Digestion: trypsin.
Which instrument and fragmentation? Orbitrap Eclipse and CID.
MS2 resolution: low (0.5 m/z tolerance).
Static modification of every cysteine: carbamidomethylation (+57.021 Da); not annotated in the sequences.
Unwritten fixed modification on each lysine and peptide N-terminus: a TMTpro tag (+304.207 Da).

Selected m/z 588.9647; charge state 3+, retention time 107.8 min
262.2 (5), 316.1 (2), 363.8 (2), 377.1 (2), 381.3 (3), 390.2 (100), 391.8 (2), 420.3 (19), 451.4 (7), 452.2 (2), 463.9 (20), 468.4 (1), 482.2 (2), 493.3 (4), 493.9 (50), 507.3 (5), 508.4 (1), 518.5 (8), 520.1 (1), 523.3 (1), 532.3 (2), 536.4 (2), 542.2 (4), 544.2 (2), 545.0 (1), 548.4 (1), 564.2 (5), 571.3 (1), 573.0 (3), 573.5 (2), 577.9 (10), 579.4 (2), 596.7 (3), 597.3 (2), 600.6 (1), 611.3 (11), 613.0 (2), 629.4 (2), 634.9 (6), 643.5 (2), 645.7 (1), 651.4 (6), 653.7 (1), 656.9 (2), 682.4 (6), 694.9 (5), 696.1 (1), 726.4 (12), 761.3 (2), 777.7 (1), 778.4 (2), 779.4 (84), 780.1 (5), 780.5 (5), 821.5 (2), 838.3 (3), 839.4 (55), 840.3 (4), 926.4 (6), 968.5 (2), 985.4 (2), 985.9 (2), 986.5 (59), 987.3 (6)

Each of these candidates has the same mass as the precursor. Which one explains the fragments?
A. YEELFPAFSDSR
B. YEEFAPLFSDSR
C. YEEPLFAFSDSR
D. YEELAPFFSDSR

Answer: A (YEELFPAFSDSR). The matched b and y ions number 14 for A, 9 for B, 9 for C and 10 for D.

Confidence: 99%
Ion assignments: y2 = 262.2; y3 = 377.1; y7-H2O 2+ = 381.3; y7 2+ = 390.2; b4 2+ = 420.3; y8 2+ = 463.9; b5 2+ = 493.9; b7 2+ = 577.9; y5 = 611.3; b8 2+ = 651.4; y6 = 682.4; b9 2+ = 694.9; b3 = 726.4; y7-H2O = 761.3; y7 = 779.4; b4 = 839.4; b4 iso1 = 840.3; y8 = 926.4; b5 = 986.5; b5 iso1 = 987.3